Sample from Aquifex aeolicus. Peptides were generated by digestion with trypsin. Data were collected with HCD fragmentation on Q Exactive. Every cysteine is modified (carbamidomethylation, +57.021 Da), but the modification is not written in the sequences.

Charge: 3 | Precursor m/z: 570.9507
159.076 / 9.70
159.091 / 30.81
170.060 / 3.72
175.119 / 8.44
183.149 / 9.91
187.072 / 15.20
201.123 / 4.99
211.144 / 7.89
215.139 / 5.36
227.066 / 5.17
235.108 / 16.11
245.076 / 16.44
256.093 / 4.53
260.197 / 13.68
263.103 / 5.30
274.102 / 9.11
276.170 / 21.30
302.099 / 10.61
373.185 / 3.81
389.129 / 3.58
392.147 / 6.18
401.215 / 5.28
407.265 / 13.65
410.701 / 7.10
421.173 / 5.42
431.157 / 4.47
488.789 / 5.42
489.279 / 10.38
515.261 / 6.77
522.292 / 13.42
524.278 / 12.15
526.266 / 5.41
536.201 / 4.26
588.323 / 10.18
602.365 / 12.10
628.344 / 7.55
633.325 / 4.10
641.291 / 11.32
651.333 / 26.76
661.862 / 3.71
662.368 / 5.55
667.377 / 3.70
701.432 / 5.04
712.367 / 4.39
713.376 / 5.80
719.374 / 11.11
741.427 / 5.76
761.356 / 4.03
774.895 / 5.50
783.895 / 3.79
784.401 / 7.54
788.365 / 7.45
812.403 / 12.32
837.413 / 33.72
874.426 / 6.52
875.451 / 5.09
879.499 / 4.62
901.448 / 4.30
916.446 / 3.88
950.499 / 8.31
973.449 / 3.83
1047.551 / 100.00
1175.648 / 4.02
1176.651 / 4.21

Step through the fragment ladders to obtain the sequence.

Precursor m/z 570.9507, charge 3+, neutral mass 1709.830 Da.

The y ions, taken from the C-terminus, build up from water plus a proton (19.018):
y2 260.197: +241.179 = perhaps K + L/I (order unknown)
y3 407.265: +147.068 = F
y4 522.292: +115.027 = D
y5 651.333: +129.041 = E
y6 837.413: +186.080 = W
y7 950.499: +113.086 = L/I
y8 1047.551: +97.052 = P
y9 1175.648: +128.097 = K
MH+ minus the last y ion: 535.19 = an unread stretch

b ladder as read from the N-terminus, with a proton (1.007) as the base:
b(n) 274.102: +273.095 = perhaps C(+57.02) + L/I, or S + W (order unknown)
b(n) 389.129: +115.027 = D
b(n) 536.201: +147.072 = F
b(n) 761.356: +225.155 = perhaps K + P (order unknown)
b(n) 874.426: +113.070 = L/I

The steps fix [273.095 Da]DFKPLWEDF[241.179 Da], where a mass stands for residues that they leave open. Any L could be I.

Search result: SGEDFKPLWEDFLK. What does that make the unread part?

- SGE: calculated 273.096, observed 273.095
- LK: calculated 241.179, observed 241.179
Whole peptide: calculated 1709.830 Da, measured 1709.830.

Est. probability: 0.99
Peak assignments: 260.20 -> y2 | 407.27 -> y3 | 522.29 -> y4 | 651.33 -> y5 | 837.41 -> y6 | 950.50 -> y7 | 1047.55 -> y8 | 524.28 -> y8++ | 1175.65 -> y9 | 588.32 -> y9++ | 661.86 -> y10++ | 719.37 -> y11++ | 783.90 -> y12++ | 812.40 -> y13++ | 274.10 -> b3 | 389.13 -> b4 | 536.20 -> b5 | 761.36 -> b7 | 874.43 -> b8 | 633.33 -> y5-H2O | 410.70 -> y6-NH3++ | 774.90 -> y12-H2O++ | 256.09 -> b3-H2O | 159.08 -> GE-CO internal | 183.15 -> PL-CO internal | 187.07 -> GE internal | 211.14 -> PL internal | 227.07 -> ED-H2O internal | 235.11 -> DF-CO internal | 245.08 -> ED internal | 263.10 -> DF internal | 276.17 -> FK internal | 302.10 -> GED internal | 392.15 -> EDF internal | 431.16 -> WED internal | 526.27 -> PLWE internal | 641.29 -> PLWED internal | 788.37 -> PLWEDF internal | 159.09 -> immonium W | 662.37 -> y10++ 13C | 1176.65 -> y9 13C